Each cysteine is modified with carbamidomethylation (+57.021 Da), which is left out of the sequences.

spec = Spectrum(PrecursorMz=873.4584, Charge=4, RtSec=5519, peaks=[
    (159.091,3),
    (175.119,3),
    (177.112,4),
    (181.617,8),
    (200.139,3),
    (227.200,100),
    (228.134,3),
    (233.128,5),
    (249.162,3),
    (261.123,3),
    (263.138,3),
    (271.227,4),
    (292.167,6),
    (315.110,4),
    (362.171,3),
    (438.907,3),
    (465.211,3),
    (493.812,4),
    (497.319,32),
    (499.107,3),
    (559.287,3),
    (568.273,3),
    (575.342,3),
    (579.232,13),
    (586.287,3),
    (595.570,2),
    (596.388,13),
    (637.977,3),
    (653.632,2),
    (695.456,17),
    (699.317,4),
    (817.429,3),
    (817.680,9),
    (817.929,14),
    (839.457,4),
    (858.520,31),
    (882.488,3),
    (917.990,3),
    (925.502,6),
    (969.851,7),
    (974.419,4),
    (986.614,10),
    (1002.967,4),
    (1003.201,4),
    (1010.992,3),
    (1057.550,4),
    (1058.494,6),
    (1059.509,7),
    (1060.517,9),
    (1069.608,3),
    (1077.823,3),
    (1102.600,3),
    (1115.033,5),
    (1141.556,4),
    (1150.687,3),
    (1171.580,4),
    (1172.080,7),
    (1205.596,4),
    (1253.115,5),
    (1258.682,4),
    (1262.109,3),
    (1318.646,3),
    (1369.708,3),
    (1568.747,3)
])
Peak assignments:
175.119: y1+ +R
497.319: y4+ +PKP
249.162: y4++
596.388: y5+ +V
695.456: y6+ +V
858.520: y7+ +Y
986.614: y8+ +K
493.812: y8++
575.342: y9++ +Y
925.502: y22+++
817.429: y26++++
586.287: b5+
1058.494: b17++
1115.033: b18++ +L
1171.580: b19++ +L
1253.115: b20++ +Y
568.273: b5-H2O+
699.317: b6-H2O+
362.171: int. PYT
817.680: y26++++ iso1
817.929: y26++++ iso2
1172.080: b19++ iso1
Best candidate: [Gln->pyro-Glu]-QIPYTMMKFACFERTVELLYKYVVPKPR (prob. 90%)
Modified residues: cyclisation to pyroglutamate on the N-terminus
Calculated monoisotopic mass: 3489.8015 Da
Mass error: +0.9 ppm
Matched intensity: 41%
Bond coverage: 12 of 27
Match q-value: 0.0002
Source protein: Phosphate carrier protein, mitochondrial (Mpcp2, Q9XZE4)
Position in protein: 224-251
Protein's organism: Drosophila melanogaster
Precursor neutral mass: 3489.804 Da
Residues whose order the peaks leave open: Q1-I2, P3-T5, M7-E17, P25-P27

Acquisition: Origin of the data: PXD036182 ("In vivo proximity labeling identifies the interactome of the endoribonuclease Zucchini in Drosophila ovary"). Organism of origin: Drosophila melanogaster. Proteins were subjected to digestion with trypsin. Acquisition details: instrument Orbitrap Eclipse, fragmentation HCD.